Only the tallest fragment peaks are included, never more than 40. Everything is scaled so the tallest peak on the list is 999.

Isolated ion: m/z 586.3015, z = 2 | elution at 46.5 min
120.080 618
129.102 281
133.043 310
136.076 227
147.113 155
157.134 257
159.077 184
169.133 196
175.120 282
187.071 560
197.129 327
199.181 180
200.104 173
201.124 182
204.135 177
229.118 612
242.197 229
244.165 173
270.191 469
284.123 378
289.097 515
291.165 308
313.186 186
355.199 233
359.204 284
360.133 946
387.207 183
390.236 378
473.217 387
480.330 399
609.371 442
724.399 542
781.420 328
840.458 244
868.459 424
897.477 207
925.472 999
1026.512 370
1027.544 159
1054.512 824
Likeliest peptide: RIPIEDGSGEV (99%)
Mods: none | Chemical formula: C49H82N14O19 | Calculated mass: 1170.5881 Da | Error: +0.3 ppm | Intensity explained: 40% | Bond coverage: 8 of 10 | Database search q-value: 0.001 | From protein: Complement C3 (C3, P01024) | Protein positions: 290-300 | Species: Homo sapiens | Precursor neutral mass: 1170.588 Da | Peptide ends: one end was not made by the enzyme | Stretches of unproven order: R1-I2, P3-I4
Identified fragments:
ion	m/z
b2	270.191
b4	480.330
b5	609.371
b6	724.399
b7	781.420
b8	868.459
b9	925.472
b10	1054.512
y2-H2O	229.118
a2	242.197
a8	840.458
a9	897.477

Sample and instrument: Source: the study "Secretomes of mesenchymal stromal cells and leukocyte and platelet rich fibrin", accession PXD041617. The sample was taken from Homo sapiens. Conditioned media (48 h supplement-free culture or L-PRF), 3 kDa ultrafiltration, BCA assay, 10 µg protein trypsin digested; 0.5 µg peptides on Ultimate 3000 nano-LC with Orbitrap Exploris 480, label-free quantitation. Recorded for this sample: material: L-PRF conditioned medium; extract: conditioned medium, 3 kDa ultrafiltration. Cleaved with trypsin. Dissociation method: HCD.